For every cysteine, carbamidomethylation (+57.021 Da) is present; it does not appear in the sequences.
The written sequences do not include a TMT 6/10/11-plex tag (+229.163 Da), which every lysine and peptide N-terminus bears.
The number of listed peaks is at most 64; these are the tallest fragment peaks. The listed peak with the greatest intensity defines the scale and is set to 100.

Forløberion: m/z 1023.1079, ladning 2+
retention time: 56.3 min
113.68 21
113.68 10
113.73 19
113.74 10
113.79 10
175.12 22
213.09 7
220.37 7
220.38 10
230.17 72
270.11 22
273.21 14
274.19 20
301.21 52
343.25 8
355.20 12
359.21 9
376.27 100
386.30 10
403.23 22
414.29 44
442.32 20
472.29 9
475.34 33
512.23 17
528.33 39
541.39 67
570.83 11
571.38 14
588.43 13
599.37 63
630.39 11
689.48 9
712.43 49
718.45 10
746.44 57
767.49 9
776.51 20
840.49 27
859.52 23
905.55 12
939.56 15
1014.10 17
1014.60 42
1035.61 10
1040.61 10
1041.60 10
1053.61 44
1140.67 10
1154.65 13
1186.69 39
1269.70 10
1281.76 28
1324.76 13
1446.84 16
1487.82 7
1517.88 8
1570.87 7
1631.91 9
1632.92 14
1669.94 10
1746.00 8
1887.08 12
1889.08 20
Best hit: ALNAFLE(-h2o)AVESTLVK (prob. 85%)
Modifications: dehydration on E7
Molecular formula: C89[13C]8H159N19[15N]2O26
Theoretical neutral mass: 2044.1974 Da
Precursor mass error: +1.9 ppm
Intensity explained: 58%
Backbone bonds with an ion: 13 of 14
From protein: DNA-binding protein (DQK91_06815, A0A6P1ZIL1)
Measured neutral mass: 2044.201 Da
Fragment ions:
376.27,y1
230.17,cleaved tag
599.37,b4
746.44,b5
301.21,b1
414.29,b2
1014.60,prec-NH3²⁺
1186.69,y9
528.33,b3
475.34,y2
1281.76,y10-H2O
859.52,b6
776.51,y5
1014.10,prec-H2O²⁺
1446.84,y11
273.21,a1
1632.92,y13 iso1
571.38,a4
588.43,y3
905.55,y6
1041.60,b8
1669.94,b14
1269.70,b10
386.30,a2
1140.67,b9
718.45,a5
1631.91,y13
689.48,y4
1517.88,y12
1570.87,b13

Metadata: The material is from Oceanidesulfovibrio marinus. Sample conditions: run type: fraction series; strain: CS1; material: cells. Peptides were generated by digestion with trypsin. Spectra were recorded on Q Exactive Plus using HCD fragmentation.